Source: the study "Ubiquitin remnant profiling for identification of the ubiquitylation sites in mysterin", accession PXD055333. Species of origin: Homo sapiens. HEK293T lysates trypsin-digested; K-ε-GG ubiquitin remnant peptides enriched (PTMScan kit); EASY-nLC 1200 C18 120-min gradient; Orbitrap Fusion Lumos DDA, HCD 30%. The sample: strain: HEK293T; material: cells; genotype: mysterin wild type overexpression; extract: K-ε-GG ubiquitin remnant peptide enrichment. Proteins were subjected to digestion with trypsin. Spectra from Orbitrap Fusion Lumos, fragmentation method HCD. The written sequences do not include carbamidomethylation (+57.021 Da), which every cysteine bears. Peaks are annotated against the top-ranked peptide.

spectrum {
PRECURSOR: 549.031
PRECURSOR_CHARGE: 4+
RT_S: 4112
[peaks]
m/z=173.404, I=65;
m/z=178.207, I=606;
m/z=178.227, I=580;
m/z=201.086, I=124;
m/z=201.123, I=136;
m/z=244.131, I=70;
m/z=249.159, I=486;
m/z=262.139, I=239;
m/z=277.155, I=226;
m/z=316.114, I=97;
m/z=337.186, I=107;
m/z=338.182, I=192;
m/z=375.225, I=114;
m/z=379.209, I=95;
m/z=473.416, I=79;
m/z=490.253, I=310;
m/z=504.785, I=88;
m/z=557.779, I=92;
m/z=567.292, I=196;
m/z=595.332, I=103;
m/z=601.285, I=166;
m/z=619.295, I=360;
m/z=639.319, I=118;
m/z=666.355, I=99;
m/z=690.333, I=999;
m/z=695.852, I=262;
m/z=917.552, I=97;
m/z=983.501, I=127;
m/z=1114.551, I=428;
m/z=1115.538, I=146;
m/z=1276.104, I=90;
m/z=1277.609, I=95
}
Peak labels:
y6 690.33
a2 249.16
y5 619.30
y4 490.25
b11^2 695.85
y2 262.14
b2 277.16
y5-18 601.29
int(AE) 201.09
y3 375.23
int(AED) 316.11
y2-18 244.13
Proposed peptide: LYMK[+114.0429]ARPFPDGLAEDIDK (90%)
Theoretical neutral mass: 2192.0936 Da | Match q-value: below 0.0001 | From protein: Elongation factor 2 (EEF2, P13639) | Measured neutral mass: 2192.095 Da | Stretches of unproven order: L1-Y2, M3-G11, D17-K18